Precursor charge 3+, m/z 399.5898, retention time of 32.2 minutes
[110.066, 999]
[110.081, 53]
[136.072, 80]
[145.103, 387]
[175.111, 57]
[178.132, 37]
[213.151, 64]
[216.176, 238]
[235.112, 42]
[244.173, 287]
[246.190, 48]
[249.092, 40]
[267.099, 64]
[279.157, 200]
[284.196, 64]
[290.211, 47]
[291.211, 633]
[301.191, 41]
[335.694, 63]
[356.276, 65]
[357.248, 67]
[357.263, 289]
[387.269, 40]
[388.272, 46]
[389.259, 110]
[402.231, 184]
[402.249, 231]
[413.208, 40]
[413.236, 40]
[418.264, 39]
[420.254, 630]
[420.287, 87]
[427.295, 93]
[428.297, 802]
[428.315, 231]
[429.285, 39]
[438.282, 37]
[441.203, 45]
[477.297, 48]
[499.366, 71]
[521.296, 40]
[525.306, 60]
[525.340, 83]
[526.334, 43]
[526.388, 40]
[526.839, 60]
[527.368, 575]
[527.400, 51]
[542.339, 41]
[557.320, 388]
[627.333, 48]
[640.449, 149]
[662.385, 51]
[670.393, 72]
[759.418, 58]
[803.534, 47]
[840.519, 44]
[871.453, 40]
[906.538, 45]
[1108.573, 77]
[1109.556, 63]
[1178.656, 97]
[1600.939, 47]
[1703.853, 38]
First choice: (itraq4)-VLAVLHEK(itraq4) (confidence 0.99)
Formula: C50[13C]6H97N13[15N]2O13
Precursor error: -4.7 ppm
Explained intensity: 48%
Order not shown by the fragments: none
Fragment annotation: {"279.157": "y3(2+)", "284.196": "internal LAV", "291.211": "y1", "357.263": "b2", "389.259": "b6(2+)", "402.249": "y2-H2O", "420.254": "y2", "428.297": "b3", "477.297": "y7(2+)", "527.368": "b4", "557.320": "y3", "640.449": "b5", "670.393": "y4", "840.519": "y6", "906.538": "b7"}

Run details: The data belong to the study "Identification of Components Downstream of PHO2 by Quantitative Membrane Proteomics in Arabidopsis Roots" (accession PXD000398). Taxon: Arabidopsis thaliana. Digestion was done with trypsin. The mass spectrometer used for acquisition was TripleTOF 5600.